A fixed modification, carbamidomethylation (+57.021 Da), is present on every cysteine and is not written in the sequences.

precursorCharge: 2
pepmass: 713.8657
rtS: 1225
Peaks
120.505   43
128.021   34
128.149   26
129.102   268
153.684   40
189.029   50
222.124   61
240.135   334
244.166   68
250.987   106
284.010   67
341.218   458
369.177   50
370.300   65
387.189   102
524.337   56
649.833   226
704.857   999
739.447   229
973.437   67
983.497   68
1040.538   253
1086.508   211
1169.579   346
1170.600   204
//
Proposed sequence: EKEGEDERLPPK
Confidence: almost certain
Modifications: none
Elemental formula: C60H99N17O23
Monoisotopic mass: 1425.7100 Da
Mass error: +4.8 ppm
Matched intensity: 75%
Bond coverage: 5 of 11
Protein: CXADR-like membrane protein (CLMP, Q9H6B4)
Position in protein: 171-182
Organism: Homo sapiens
Observed mass: 1425.717 Da
Order not fixed by the main ion series: E1-K2, G4-D6, E7-L9, P11-K12
Identified fragments:
129.102,y1-H2O
240.135,b2-H2O
244.166,y2
341.218,y3
369.177,b3-H2O
387.189,b3
704.857,prec-H2O++
739.447,y6
1040.538,y9
1086.508,b9
1169.579,y10

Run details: Biological source: Homo sapiens. The protein sample was treated with trypsin for digestion. Fragmentation was done with HCD.